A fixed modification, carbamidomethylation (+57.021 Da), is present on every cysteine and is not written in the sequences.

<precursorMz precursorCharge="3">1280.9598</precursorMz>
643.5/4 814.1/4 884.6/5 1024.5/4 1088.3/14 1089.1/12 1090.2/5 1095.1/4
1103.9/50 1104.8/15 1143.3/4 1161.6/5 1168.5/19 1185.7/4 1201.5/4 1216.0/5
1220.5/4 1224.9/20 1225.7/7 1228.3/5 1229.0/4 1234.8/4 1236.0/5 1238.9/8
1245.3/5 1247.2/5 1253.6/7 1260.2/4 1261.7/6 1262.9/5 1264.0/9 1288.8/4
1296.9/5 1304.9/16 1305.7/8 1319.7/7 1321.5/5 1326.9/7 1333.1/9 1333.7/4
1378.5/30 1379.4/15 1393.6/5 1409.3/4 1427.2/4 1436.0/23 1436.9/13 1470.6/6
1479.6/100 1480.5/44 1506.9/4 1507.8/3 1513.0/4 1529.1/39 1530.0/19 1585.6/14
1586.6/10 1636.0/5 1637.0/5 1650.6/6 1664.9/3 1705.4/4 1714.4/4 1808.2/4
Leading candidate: LIGMQELVSDFCLEPSAFLANLQEAGHAGVGANEPR
Posterior probability: 0.90
Competing matches: none close
PTMs: only the fixed ones; Error: -0.9 ppm; Explained intensity: 49%; Protein match: S1 motif domain-containing protein (CHLRE_09g403182v5, A0A2K3DF59); Residues: 666-701; Protein's organism: Chlamydomonas reinhardtii; Residues the ladder does not order: L1-E6, P15-R36
Peak identities:
1103.9,y22^2
1224.9,y24^2
1304.9,y25^2
1378.5,y26^2
1436.0,y27^2
1479.6,y28^2
1529.1,y29^2
1585.6,y30^2
884.6,b8
1393.6,b12
1506.9,b13
1636.0,b14
1168.5,b21^2 or y23^2
1507.8,b13 13C
1637.0,b14 13C

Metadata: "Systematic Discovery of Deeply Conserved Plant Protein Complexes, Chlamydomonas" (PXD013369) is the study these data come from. The sample material stems from Chlamydomonas reinhardtii. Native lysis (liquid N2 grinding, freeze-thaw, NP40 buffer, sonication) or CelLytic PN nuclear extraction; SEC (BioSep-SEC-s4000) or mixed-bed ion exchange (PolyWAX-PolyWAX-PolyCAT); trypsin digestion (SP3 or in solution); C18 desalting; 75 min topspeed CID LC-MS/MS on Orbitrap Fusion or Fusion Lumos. The protein sample was treated with trypsin for digestion. Fragments were measured at unit resolution, so match them within 0.5 m/z.